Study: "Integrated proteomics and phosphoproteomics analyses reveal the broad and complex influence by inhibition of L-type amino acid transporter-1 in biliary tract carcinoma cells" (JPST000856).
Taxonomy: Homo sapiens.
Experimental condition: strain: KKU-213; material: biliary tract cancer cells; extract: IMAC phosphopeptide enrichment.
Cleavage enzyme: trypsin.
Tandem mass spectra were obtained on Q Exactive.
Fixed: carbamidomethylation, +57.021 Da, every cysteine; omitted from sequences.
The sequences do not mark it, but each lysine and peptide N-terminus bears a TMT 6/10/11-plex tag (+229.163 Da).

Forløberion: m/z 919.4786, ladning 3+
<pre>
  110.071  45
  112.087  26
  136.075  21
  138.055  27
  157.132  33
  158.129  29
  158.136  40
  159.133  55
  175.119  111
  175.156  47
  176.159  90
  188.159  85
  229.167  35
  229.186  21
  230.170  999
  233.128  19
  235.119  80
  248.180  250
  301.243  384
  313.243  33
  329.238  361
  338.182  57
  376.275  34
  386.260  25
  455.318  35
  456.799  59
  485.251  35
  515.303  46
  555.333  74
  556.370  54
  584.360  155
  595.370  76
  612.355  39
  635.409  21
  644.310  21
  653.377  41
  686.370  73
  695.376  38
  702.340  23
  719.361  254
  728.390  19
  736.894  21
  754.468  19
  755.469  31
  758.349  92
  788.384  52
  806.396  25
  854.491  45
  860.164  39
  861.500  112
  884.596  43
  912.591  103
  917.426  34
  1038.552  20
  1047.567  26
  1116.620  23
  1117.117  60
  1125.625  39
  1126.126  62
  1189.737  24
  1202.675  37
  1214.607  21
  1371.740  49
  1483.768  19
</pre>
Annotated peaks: y1 at 175.12; y2 at 338.18; y3 at 485.25; y5 at 719.36; y15++ at 1214.61; b1 at 329.24; b3 at 555.33; b4 at 912.59; b4++ at 456.80; y5-NH3 at 702.34; y6-H3PO4 at 788.38; y7-H3PO4 at 917.43; y9-H3PO4 at 1371.74; y9-H3PO4++ at 686.37; b7-H3PO4 at 1189.74; b7-H3PO4++ at 595.37; a1 at 301.24; a4 at 884.60; int(PEK) at 584.36; imm H at 110.07; imm R-NH3 at 112.09; imm Y at 136.08; intact tag at 230.17
Likeliest peptide: VPEKPPT[+79.9663]PKES[+79.9663]PHFYR [high, 99%]
Monoisotopic mass: 2755.4108 Da
Protein: Junctophilin-1 (JPH1, Q9HDC5)
Organism: Homo sapiens
Residues the ladder does not order: P2-E3, P5-S11, P12-H13